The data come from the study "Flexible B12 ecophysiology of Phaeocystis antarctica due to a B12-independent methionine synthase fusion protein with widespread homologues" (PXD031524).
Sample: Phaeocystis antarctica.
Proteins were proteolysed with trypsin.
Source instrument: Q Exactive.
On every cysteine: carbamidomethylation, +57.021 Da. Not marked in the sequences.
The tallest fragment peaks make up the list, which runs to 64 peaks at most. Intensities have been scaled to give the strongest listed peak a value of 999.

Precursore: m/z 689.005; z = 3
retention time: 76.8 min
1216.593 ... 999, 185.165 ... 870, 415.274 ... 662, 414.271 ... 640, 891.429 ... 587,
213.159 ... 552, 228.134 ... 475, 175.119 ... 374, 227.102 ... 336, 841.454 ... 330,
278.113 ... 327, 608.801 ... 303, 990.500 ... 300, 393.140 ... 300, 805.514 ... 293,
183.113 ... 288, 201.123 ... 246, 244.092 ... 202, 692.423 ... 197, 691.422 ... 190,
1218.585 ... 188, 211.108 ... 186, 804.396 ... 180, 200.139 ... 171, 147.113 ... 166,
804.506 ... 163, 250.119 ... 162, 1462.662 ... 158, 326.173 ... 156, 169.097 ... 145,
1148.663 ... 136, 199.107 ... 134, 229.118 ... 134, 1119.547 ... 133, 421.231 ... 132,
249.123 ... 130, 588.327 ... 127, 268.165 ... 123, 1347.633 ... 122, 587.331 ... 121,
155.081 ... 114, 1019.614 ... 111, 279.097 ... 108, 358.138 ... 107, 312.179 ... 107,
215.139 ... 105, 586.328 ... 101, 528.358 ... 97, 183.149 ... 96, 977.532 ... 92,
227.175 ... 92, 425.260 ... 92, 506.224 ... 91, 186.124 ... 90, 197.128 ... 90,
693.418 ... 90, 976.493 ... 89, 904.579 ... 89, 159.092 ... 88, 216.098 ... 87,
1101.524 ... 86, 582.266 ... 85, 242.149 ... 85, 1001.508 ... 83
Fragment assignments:
y1: 175.119
y2: 312.179
y3: 425.260
y4: 588.327
y6: 804.396
y7: 891.429
y8: 990.500
y9: 1119.547
y10: 1216.593
y10^2: 608.801
y11: 1347.633
y12: 1462.662
b2: 213.159
y9-H2O: 1101.524
b5-NH3: 586.328
a2: 185.165
internal PEV: 326.173
internal NYD: 393.140
internal INYD: 506.224
Proposed peptides:
1) IVINYDMPEVSDTYLHR: 0.99
Chemical formula: C92H141N23O29S
Backbone bonds with an ion: 12 of 16
Measured neutral mass: 2063.993 Da
Order not shown by the fragments: I1-V2, I3-Y5, D12-T13